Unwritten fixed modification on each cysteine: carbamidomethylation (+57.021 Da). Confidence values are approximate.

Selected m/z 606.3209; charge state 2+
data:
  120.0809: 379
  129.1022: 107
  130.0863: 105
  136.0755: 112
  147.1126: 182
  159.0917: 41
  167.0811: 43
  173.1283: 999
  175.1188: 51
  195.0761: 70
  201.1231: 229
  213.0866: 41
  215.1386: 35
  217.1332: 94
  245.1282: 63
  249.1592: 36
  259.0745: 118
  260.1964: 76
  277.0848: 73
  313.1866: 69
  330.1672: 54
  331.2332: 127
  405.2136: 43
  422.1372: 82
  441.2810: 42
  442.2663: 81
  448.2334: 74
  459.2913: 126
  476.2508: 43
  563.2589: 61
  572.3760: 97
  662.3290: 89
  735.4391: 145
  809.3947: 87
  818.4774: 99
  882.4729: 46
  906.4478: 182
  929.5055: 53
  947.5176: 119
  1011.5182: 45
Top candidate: SLEM[Oxidation]YIQALK (99%)
Modifications: oxidation on M4
Molecular formula: C54H90N12O17S
Calculated mass: 1210.6268 Da
Explained intensity: 68%
Backbone bonds with an ion: 8 of 9
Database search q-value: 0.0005
Explained peaks: 173.1283 is a2, 201.1231 is b2, 147.1126 is y1, 735.4391 is y6, 331.2332 is y3, 459.2913 is y4, 947.5176 is y8-64, 259.0745 is int EM[Oxidation]-18, 136.0755 is imm. Y, 129.1022 is y1-18, 130.0863 is y1-17, 818.4774 is y7-64, 572.3760 is y5, 442.2663 is y4-17, 260.1964 is y2, 277.0848 is int EM[Oxidation], 313.1866 is int IQA, 330.1672 is b3, 882.4729 is y7, 1011.5182 is y8, 405.2136 is int YIQ, 476.2508 is int YIQA, 441.2810 is y4-18

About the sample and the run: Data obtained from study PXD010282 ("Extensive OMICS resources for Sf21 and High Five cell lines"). Organisms in this study: Spodoptera frugiperda and Trichoplusia ni. Recorded for this sample: strain: Sf21; material: cells; extract: tryptic peptides, high pH reversed-phase prefractionated; method: MaxQuant Andromeda peak list, HCD FTMS. Proteins were digested with trypsin. Peaks come from MaxQuant's processed lists, in which most multiply charged fragments are given as 1+.